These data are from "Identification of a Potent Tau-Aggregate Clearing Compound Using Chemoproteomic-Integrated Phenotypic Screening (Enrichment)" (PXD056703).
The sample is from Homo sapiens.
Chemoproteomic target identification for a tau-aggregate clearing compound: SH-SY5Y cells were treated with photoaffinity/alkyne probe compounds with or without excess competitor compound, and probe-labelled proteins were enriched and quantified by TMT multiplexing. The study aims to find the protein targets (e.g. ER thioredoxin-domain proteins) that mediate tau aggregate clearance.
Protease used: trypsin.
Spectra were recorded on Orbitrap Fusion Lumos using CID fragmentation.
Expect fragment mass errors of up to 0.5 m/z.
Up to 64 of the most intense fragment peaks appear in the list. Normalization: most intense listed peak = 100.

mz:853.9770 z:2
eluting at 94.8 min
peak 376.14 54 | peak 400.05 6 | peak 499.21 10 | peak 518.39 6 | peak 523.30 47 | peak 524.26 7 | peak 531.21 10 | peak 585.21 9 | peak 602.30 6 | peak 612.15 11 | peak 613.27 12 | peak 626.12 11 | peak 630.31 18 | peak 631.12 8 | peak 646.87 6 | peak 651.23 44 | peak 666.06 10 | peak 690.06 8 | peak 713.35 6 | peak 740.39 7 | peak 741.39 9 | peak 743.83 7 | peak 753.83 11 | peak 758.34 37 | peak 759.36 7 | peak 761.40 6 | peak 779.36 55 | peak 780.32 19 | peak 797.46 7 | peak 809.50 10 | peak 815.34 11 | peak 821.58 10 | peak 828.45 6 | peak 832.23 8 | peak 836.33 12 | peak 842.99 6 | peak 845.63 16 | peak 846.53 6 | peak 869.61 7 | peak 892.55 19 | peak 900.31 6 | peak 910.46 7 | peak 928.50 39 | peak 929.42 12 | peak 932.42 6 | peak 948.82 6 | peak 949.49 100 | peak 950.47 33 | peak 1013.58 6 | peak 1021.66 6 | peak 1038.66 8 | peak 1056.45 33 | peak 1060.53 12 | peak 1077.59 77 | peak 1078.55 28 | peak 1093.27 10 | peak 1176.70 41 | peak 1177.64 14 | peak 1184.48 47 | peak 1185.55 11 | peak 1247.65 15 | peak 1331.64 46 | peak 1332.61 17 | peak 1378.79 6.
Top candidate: LSQMAVQGLQQFK(+229.16) (confidence 99%)
Elemental formula: C73[13C]4H128N19[15N]O21S; Calculated monoisotopic mass: 1705.9388 Da; Matched intensity: 82%; Cleavages seen: 11 of 12; From protein: Translocation protein SEC63 homolog (SEC63, Q9UGP8); Species: Homo sapiens; Neutral mass: 1705.939 Da
Matched peaks: 949.49 (y6), 1077.59 (y7), 779.36 (y4), 376.14 (y1), 523.30 (y2), 1184.48 (b11), 1331.64 (b12), 651.23 (y3), 1176.70 (y8), 928.50 (b9), 758.34 (b7), 950.47 (y6 iso1), 1056.45 (b10), 1078.55 (y7 iso1), 780.32 (y4 iso1), 892.55 (y5), 630.31 (b6), 1332.61 (b12 iso1), 1247.65 (y9), 1177.64 (y8 iso1), 1060.53 (y7-17), 929.42 (b9 iso1), 613.27 (b6-17), 753.83 (y11^2), 815.34 (b8), 1185.55 (b11 iso1), 531.21 (b5), 741.39 (b7-17), 690.06 (y10^2), 631.12 (b6 iso1), 740.39 (b7-18), 524.26 (y2 iso1), 910.46 (b9-18), 759.36 (b7 iso1), 761.40 (y4-18), 932.42 (y6-17), 602.30 (a6), 1378.79 (y10)